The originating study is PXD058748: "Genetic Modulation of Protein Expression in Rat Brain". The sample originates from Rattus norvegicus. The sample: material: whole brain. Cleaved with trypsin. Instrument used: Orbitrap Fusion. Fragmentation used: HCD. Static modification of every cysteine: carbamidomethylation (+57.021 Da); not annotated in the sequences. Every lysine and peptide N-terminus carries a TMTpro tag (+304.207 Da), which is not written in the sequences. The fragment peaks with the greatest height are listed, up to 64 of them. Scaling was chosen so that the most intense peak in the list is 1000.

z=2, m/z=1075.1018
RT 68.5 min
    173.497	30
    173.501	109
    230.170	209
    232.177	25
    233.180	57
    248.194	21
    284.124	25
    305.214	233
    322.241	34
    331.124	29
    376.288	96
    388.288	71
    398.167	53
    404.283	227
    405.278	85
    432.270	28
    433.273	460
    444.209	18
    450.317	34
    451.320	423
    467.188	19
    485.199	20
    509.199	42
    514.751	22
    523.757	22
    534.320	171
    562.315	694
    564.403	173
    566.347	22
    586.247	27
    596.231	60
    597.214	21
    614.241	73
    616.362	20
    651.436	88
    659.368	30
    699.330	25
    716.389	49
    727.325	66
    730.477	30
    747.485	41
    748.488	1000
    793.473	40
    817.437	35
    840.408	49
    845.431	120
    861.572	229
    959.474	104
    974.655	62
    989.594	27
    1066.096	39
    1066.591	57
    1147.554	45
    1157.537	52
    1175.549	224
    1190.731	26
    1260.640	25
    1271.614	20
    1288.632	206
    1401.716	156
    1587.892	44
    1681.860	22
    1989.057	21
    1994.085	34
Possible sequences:
- QEPGENSEILPSLK - 0.99
Elemental formula: C82[13C]14H159N19[15N]4O31
Precursor mass error: -1.5 ppm
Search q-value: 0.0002
Protein match: Glutathione peroxidase 3 (Gpx3, P23764)
Location: 107-120
Measured neutral mass: 2148.189 Da
Ion assignments: 451.320 = y1, 564.403 = y2, 651.436 = y3, 748.488 = y4, 861.572 = y5, 974.655 = y6, 1190.731 = y8, 1587.892 = y12, 433.273 = b1, 562.315 = b2, 659.368 = b3, 716.389 = b4, 845.431 = b5, 959.474 = b6, 1175.549 = b8, 1288.632 = b9, 1401.716 = b10, 730.477 = y4-H2O, 1157.537 = b8-H2O, 1271.614 = b9-NH3, 1681.860 = b13-NH3, 405.278 = a1, 534.320 = a2, 817.437 = a5, 1147.554 = a8, 1260.640 = a9, 1066.096 = precursor-H2O(2+), 1066.591 = precursor-NH3(2+), 284.124 = int EPG, 331.124 = int ENS, 398.167 = int PGEN, 444.209 = int NSEI, 485.199 = int PGENS, 614.241 = int PGENSE, 305.214 = whole tag